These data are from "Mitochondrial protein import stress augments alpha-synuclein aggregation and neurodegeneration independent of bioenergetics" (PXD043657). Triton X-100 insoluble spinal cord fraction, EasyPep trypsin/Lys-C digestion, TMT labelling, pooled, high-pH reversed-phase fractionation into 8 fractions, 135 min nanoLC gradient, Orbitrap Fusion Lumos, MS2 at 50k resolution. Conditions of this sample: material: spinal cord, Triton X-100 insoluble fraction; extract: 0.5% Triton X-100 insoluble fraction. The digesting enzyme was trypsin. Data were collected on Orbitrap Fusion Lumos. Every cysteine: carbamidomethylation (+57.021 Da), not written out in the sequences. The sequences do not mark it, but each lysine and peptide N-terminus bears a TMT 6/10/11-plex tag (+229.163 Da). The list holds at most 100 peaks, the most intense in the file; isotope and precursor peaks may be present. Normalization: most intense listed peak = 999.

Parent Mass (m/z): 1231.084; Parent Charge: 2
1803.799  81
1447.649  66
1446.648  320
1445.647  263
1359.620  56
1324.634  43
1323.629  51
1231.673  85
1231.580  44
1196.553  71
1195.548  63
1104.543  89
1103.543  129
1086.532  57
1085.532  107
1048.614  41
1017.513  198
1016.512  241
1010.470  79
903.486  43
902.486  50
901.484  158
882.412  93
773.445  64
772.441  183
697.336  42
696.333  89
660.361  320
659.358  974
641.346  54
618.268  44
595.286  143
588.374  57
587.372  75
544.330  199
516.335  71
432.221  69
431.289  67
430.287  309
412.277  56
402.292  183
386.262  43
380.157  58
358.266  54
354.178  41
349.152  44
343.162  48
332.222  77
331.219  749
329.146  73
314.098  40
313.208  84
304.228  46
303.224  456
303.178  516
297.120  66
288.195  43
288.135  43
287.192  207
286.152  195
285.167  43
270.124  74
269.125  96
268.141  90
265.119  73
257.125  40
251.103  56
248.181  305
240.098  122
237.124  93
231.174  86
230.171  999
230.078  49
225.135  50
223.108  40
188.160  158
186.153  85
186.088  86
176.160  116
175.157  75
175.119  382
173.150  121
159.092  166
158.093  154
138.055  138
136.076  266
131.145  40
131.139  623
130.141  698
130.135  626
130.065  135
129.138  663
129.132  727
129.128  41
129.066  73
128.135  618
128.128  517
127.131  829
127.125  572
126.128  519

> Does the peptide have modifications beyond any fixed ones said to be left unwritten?
Modifications to report: none.

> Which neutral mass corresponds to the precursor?
From (m/z − 1.00728) × 2 we get 2460.153 Da.

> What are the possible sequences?
TVNDLEDSYGQQWTYEQR
Assignment confidence: 99%

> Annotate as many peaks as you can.
tag reporter = 126.128, tag reporter = 127.125, tag reporter = 127.131, tag reporter = 128.128, tag reporter = 128.135, tag reporter = 129.128, tag reporter = 129.132, tag reporter = 129.138, tag reporter = 130.135, tag reporter = 130.141, tag reporter = 131.139, tag reporter = 131.145, Imm-Y = 136.076, y1-NH3 = 158.093, Imm-W = 159.092, y1 = 175.119, GQ internal = 186.088, SY-CO internal = 223.108, ND internal = 230.078, intact tag = 230.171, intact tag M+1 = 231.174, TY-CO internal = 237.124, SY internal = 251.103, QQ internal = 257.125, TY internal = 265.119, WT-H2O internal = 270.124, y2-H2O = 285.167, y2-NH3 = 286.152, WT internal = 288.135, y2 = 303.178, a1 = 303.224, a1 M+1 = 304.228, VND internal = 329.146, b1 = 331.219, b1 M+1 = 332.222, NDL internal = 343.162, YGQ internal = 349.152, a2 = 402.292, b2-H2O = 412.277, b2 = 430.287, b2 M+1 = 431.289, y3 = 432.221, a3 = 516.335, b3 = 544.330, y4 = 595.286, b4-H2O = 641.346, b4 = 659.358, b4 M+1 = 660.361, y5 = 696.333, y5 M+1 = 697.336, b5 = 772.441, b5 M+1 = 773.445, y6 = 882.412, b6 = 901.484, b6 M+1 = 902.486, b6 M+2 = 903.486, y7 = 1010.470, b7 = 1016.512, b7 M+1 = 1017.513, b8-H2O = 1085.532, b8-H2O M+1 = 1086.532, b8 = 1103.543, b8 M+1 = 1104.543, y9 = 1195.548, y9 M+1 = 1196.553, b10 = 1323.629, b10 M+1 = 1324.634, y11 = 1445.647, y11 M+1 = 1446.648, y11 M+2 = 1447.649

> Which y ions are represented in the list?
y1, y2, y3, y4, y5, y6, y7, y9 and y11.

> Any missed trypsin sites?
Zero.